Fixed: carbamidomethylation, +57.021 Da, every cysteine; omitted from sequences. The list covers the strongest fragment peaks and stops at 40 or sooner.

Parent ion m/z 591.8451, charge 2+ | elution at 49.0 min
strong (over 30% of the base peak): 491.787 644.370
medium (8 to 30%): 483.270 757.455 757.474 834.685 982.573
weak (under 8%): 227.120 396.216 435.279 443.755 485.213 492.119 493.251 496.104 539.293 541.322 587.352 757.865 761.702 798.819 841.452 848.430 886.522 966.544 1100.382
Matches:
1. TVPQIGTITPR (confidence 0.99)
Mods: none
Molecular formula: C52H91N15O16
Mass error: -1.0 ppm
Backbone bonds with an ion: 5 of 10
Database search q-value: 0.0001
Order not shown by the fragments: P3-Q4, T7-R11
Peak labels:
y9^2	491.787
y6	644.370
y7	757.455
y9	982.573
y9-17^2	483.270
y10^2	541.322
y5	587.352

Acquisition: Species of origin: Flavobacterium johnsoniae. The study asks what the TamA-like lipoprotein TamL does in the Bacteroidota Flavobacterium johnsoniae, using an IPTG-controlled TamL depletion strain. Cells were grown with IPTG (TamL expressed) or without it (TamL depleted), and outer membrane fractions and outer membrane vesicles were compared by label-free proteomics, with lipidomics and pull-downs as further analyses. Recorded for this sample: medium: CYE medium. Proteolytic enzyme: trypsin. Analysis was carried out on timsTOF Pro.